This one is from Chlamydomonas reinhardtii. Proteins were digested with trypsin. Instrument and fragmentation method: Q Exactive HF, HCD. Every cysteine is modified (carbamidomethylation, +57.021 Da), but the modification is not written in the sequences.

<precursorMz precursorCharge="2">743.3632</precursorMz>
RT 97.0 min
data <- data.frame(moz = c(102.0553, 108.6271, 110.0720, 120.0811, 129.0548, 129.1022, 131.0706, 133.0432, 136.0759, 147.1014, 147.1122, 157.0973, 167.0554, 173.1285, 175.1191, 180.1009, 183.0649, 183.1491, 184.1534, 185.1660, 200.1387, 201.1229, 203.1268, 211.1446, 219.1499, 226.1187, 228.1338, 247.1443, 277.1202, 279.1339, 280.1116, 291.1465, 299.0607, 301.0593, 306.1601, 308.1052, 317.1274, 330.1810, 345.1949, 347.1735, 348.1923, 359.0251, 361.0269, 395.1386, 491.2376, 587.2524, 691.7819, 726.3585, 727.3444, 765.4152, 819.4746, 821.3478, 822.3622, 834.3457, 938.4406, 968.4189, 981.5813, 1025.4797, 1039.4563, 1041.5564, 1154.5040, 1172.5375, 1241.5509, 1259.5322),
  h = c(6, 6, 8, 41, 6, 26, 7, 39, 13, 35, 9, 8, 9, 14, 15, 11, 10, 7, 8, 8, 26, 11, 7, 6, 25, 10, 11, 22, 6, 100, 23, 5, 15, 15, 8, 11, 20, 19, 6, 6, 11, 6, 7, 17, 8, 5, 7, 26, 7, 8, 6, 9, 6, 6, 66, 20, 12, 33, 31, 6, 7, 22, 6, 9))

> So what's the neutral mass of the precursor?
1484.712 Da [(m/z − 1.00728) × 2].

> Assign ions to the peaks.
120.0811 is F immonium, 175.1191 is y1, 219.1499 is a2, 247.1443 is b2, 306.1601 is y2, 317.1274 is internal NAM, 330.1810 is b3-H2O, 348.1923 is b3, 491.2376 is y4, 821.3478 is y7, 968.4189 is y8, 1039.4563 is y9

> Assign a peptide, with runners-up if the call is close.
FVTVAFSQDNAMR
Chance of being right: 99%

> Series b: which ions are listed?
b2 and b3.

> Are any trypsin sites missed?
None present.